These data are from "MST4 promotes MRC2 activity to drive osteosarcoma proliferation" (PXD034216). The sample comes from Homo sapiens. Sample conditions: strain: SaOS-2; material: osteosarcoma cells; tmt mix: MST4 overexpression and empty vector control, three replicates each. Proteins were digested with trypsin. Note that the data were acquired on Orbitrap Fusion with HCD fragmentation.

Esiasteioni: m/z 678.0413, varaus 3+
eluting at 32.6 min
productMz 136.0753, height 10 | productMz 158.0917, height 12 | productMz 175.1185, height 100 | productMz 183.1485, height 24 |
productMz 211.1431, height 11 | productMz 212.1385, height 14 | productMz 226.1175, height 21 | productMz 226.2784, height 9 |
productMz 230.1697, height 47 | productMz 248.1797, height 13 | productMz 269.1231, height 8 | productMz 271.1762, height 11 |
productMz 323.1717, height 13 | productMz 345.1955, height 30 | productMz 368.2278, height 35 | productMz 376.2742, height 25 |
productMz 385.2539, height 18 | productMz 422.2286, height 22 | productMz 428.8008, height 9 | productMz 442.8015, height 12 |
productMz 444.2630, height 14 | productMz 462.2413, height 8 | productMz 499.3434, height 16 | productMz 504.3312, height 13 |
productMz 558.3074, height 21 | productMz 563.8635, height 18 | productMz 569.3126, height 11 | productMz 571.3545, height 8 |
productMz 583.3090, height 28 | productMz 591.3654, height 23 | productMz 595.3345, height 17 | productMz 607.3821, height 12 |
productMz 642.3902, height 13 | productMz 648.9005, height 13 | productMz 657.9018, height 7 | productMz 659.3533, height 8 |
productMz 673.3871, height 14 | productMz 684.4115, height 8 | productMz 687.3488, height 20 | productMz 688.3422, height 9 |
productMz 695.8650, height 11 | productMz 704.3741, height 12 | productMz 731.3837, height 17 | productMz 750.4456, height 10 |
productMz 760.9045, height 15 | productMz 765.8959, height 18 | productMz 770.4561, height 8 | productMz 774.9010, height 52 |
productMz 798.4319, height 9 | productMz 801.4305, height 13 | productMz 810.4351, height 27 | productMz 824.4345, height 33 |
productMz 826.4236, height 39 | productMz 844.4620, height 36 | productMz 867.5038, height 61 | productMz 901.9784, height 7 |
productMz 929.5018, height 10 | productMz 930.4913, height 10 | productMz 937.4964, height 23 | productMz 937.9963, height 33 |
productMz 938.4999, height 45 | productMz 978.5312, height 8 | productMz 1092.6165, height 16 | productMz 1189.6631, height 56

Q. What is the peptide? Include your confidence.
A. [TMT6plex]-DVNERPPQPQASVPLR
Match probability: 99%

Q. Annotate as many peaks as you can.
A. 175.1185 is y1, 385.2539 is y3, 571.3545 is y5, 642.3902 is y6, 770.4561 is y7, 867.5038 is y8, 1092.6165 is y10, 1189.6631 is y11, 595.3345 is y11++, 673.3871 is y12++, 844.4620 is y15++, 345.1955 is b1, 444.2630 is b2, 558.3074 is b3, 687.3488 is b4, 422.2286 is b5++, 583.3090 is b8++, 695.8650 is b10++, 731.3837 is b11++, 774.9010 is b12++, 824.4345 is b13++, 929.5018 is b15++, 158.0917 is y1-NH3, 271.1762 is y2-NH3, 368.2278 is y3-NH3, 978.5312 is y9-NH3, 826.4236 is b5-NH3, 462.2413 is b6-NH3++, 765.8959 is b12-H2O++, 659.3533 is a4, 183.1485 is PL-CO internal, 211.1431 is PL internal, 226.1175 is PQ internal, 323.1717 is PPQ internal, 230.1697 is cleaved tag

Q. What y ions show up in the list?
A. y1, y3, y5, y6, y7, y8, y10, y11, y12 and y15.

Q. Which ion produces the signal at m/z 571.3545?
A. That's y5 at m/z 571.3545, in other words the last 5 residues (SVPLR), charge 1+.

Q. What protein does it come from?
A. Chondroitin sulfate proteoglycan 4 (CSPG4, Q6UVK1), residues 1827 to 1842.

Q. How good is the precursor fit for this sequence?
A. The error is -2.1 ppm, given a calculated m/z of 678.0428.